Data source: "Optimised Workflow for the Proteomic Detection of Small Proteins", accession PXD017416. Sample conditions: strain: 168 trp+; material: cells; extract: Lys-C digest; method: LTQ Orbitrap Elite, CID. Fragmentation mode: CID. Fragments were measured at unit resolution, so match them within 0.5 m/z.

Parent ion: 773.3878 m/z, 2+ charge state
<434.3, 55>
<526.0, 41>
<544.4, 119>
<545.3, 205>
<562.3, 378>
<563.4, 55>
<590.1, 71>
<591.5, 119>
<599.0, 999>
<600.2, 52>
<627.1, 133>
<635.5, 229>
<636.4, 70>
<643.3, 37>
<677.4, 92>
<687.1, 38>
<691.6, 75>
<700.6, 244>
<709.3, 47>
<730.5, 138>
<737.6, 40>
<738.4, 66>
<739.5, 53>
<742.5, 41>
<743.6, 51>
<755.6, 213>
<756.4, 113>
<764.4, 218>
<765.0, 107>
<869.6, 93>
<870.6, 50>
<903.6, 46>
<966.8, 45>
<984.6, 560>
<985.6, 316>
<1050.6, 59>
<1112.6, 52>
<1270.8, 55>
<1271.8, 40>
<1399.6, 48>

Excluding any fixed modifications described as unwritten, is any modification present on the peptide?
None to report.

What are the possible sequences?
AYDHRILDQSAEK (99%)

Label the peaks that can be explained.
* 434.3 = y4
* 544.4 = y5-H2O
* 545.3 = y5-NH3
* 562.3 = y5
* 563.4 = y5 isotope
* 591.5 = b10-H2O²⁺
* 599.0 = y10²⁺
* 627.1 = b11-H2O²⁺
* 643.3 = b5
* 677.4 = y6
* 700.6 = b12²⁺
* 738.4 = b6-H2O
* 764.4 = precursor-H2O²⁺
* 869.6 = b7
* 870.6 = b7 isotope
* 903.6 = y8
* 984.6 = b8
* 985.6 = b8 isotope
* 1112.6 = b9
* 1270.8 = b11
* 1271.8 = b11 isotope
* 1399.6 = b12

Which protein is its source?
Small ribosomal subunit protein uS10 (rpsJ, P21471), residues 12 to 24.